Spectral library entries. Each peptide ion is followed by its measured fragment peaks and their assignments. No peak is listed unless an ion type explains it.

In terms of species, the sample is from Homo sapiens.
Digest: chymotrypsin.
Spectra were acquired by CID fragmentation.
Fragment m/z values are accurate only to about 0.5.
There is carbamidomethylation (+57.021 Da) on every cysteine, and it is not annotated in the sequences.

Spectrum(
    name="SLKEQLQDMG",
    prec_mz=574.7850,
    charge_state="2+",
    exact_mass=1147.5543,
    peaks={949.5: (9, "y8 13C"), 948.4: (37, "y8"), 943.5: (11, "b8 13C"), 942.5: (44, "b8"), 828.5: (15, "b7 13C"), 827.4: (63, "b7"), 820.3: (19, "y7"), 700.3: (9, "b6 13C"), 699.4: (52, "b6"), 586.3: (23, "b5"), 565.7: (39, "parent-H2O++"), 563.2: (29, "y5"), 537.4: (100, "b9++"), 471.9: (40, "b8++"), 458.3: (9, "b4"), 450.2: (32, "y4"), 432.2: (7, "y4-H2O"), 322.1: (18, "y3"), 207.2: (10, "y2")}
)
Est. probability: 99%

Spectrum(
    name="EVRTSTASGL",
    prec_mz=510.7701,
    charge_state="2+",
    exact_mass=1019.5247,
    peaks={889.5: (23, "b9"), 871.5: (39, "b9-H2O"), 833.4: (9, "b8 13C"), 832.5: (50, "b8"), 814.4: (48, "b8-H2O"), 792.4: (12, "y8"), 746.4: (13, "b7 13C"), 745.4: (53, "b7"), 727.4: (46, "b7-H2O"), 674.3: (13, "b6"), 656.4: (10, "b6-H2O"), 636.3: (9, "y7"), 501.9: (100, "parent-H2O++"), 445.3: (22, "b9++"), 347.2: (12, "y4"), 330.2: (11, "y4-NH3"), 276.2: (36, "y3"), 189.2: (27, "y2")}
)
Est. probability: 99%

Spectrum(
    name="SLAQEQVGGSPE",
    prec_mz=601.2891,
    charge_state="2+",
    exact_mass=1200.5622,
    peaks={958.5: (17, "b10 13C"), 957.5: (77, "b10"), 939.5: (15, "b10-H2O"), 930.4: (11, "y9"), 870.5: (17, "b9"), 813.4: (14, "b8"), 802.4: (50, "y8"), 757.4: (15, "b7 13C"), 756.4: (100, "b7"), 738.3: (7, "b7-H2O"), 673.3: (29, "y7"), 657.4: (25, "b6"), 592.3: (69, "parent-H2O++"), 545.3: (28, "y6"), 529.3: (27, "b5"), 527.3: (9, "y6-H2O"), 447.2: (12, "y5 13C"), 446.2: (83, "y5"), 428.2: (30, "y5-H2O"), 400.2: (21, "b4"), 389.2: (12, "y4"), 332.2: (10, "y3"), 272.2: (6, "b3"), 245.1: (59, "y2")}
)
Est. probability: 99%